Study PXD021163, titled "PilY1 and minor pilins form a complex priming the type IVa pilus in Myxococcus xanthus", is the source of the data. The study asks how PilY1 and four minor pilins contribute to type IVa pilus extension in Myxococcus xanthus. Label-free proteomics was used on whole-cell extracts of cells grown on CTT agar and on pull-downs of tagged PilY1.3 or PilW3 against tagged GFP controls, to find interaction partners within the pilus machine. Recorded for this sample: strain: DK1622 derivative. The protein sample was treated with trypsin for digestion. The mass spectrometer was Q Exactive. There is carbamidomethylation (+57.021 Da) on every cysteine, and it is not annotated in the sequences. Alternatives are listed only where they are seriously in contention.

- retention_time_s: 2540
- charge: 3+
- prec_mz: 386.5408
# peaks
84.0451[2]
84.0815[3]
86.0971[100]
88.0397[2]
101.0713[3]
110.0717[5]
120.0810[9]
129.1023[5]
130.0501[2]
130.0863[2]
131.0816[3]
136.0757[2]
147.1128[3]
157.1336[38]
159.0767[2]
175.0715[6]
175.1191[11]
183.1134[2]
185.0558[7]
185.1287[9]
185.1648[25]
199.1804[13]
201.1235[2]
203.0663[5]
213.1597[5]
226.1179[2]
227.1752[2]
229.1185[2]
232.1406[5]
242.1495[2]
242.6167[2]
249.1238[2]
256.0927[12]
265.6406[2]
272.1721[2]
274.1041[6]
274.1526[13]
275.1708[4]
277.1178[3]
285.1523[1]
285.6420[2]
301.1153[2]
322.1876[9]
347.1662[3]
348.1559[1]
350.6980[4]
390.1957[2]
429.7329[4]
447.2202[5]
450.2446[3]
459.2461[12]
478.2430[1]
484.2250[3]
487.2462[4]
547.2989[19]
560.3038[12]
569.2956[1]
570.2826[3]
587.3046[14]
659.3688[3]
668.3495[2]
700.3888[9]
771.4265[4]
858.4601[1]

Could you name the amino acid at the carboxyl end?
Arginine [R].

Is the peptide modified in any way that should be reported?
None to report.

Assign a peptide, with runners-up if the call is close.
ALDSALQHFR
Confidence: very high, 99%
Other possibilities: none

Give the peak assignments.
84.0451  Imm-Q-NH3
86.0971  Imm-L/I
88.0397  Imm-D
101.0713  Imm-Q
110.0717  Imm-H
120.0810  Imm-F
131.0816  internal-SA-CO
157.1336  a2
159.0767  internal-SA
175.0715  internal-DS-CO
175.1191  y1
185.0558  internal-DS-H2O
185.1287  b2
201.1235  internal-LD-CO
203.0663  internal-DS
229.1185  internal-LD
242.1495  internal-LQ
256.0927  internal-DSA-H2O
274.1041  internal-DSA
285.6420  y4-NH3 2+
322.1876  y2
350.6980  y5 2+
429.7329  y7 2+
450.2446  internal-ALQH
459.2461  y3
478.2430  y8-H2O 2+
487.2462  y8 2+
569.2956  y4-H2O
570.2826  y4-NH3
587.3046  y4
700.3888  y5
771.4265  y6
858.4601  y7

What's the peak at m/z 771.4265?
The identity of the m/z 771.4265 peak is y6: the last 6 residues (ALQHFR), charge 1+.